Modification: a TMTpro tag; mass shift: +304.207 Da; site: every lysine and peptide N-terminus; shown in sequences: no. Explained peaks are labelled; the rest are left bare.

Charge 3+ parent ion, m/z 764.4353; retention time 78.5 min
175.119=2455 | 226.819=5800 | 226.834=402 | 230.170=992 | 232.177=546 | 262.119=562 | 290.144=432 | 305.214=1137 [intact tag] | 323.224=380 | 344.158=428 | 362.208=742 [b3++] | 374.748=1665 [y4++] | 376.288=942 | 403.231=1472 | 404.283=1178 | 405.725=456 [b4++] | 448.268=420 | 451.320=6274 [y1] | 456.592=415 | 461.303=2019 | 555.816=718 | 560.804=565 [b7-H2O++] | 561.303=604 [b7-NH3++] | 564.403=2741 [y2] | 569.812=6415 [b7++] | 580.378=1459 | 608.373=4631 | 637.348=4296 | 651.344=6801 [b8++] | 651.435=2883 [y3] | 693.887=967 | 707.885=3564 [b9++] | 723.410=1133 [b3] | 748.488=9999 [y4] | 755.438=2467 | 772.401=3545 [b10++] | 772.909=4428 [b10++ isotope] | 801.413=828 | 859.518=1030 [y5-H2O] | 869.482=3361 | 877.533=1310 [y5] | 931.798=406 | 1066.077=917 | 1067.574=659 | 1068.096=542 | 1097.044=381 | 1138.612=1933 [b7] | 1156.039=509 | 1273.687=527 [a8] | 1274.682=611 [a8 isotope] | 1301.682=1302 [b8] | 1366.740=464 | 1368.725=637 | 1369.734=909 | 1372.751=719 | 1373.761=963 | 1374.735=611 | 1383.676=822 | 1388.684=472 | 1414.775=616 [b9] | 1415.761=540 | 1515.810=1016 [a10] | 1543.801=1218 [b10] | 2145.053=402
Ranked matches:
1. RFDSITNYLEPSIK [0.99]
Monoisotopic mass: 2290.2818 Da | Precursor error: +1.0 ppm | Bond coverage: 9 of 13 | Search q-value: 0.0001 | Protein's organism: Bdellovibrio bacteriovorus | Order not fixed by the main ion series: R1-D3, I5-N7

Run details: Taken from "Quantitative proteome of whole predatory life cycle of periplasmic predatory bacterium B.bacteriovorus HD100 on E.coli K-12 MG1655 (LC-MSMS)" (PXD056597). The sample material stems from Bdellovibrio bacteriovorus HD100. Sample details: strain: HD100 and K-12 MG1655; material: cell pellet; genotype: wild type; medium: Ca/HEPES buffer. Enzyme: trypsin. Acquisition instrument: Orbitrap Fusion Lumos.